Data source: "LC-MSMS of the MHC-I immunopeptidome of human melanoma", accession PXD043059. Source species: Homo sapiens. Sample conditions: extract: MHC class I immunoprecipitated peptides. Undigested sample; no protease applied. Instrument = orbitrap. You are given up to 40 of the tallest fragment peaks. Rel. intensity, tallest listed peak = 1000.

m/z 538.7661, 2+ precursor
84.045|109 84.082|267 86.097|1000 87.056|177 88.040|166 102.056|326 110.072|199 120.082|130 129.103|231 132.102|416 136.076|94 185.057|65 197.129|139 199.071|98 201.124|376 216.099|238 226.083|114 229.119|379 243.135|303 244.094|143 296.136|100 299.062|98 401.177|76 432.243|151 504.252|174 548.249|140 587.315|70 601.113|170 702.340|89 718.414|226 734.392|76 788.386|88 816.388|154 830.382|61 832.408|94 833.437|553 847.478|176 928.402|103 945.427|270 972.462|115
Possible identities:
- NEDTRSLEI | 99%
Calculated monoisotopic mass: 1075.5146 Da | Precursor error: +2.9 ppm | Share of listed intensity explained: 59% | Cleavages seen: 4 of 8 | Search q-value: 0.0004 | Protein: Serine-protein kinase ATM (ATM, Q13315) | Order not shown by the fragments: N1-E2, T4-L7
Labelled peaks:
  86.10 Imm-L/I
  833.44 y7
  132.10 y1
  201.12 internal SL
  102.06 Imm-E
  243.14 y2-H2O
  945.43 b8
  216.10 a2
  718.41 y6
  87.06 a1
  88.04 Imm-D
  816.39 b7
  244.09 b2
  226.08 b2-H2O
  84.05 Imm-E-H2O
  928.40 b8-NH3